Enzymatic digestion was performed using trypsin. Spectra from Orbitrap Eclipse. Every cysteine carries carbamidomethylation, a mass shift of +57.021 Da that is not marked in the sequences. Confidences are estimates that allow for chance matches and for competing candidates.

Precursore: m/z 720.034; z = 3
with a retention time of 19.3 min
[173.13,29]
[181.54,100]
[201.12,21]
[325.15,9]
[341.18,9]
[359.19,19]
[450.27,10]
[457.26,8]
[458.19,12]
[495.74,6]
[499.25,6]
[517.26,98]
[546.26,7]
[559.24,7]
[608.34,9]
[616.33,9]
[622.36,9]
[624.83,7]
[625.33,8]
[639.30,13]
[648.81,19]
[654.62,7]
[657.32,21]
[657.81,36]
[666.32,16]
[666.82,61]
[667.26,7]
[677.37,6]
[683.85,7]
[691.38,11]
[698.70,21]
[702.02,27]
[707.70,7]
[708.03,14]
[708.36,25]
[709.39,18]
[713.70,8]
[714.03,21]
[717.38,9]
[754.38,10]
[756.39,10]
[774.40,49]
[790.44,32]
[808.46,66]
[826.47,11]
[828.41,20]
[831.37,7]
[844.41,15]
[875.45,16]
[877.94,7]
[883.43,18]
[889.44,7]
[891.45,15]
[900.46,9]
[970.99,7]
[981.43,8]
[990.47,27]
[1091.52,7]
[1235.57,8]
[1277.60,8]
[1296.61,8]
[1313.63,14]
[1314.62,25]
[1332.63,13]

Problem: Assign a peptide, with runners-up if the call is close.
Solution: TVGTPIASVPGSTN(+0.98)TGTVPGSEK 99%

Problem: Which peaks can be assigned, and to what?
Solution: 517.26: y5, 808.46: b9-H2O, 666.82: y14++, 774.40: y8, 657.81: y14-H2O++, 173.13: a2, 990.47: y10, 1314.62: y14-H2O, 201.12: b2, 714.03: precursor-H2O+++, 359.19: b4, 709.39: b8-H2O, 875.45: y9, 891.45: y19-H2O++, 1332.63: y14, 458.19: internal PGSTN(+0.98), 826.47: b9, 756.39: y8-H2O, 616.33: y6, 341.18: b4-H2O, 622.36: b7-H2O, 900.46: y19++, 717.38: y7, 1235.57: y13, 1091.52: y11, 546.26: y11++, 559.24: internal PGSTN(+0.98)T, 495.74: y10++, 499.25: y5-H2O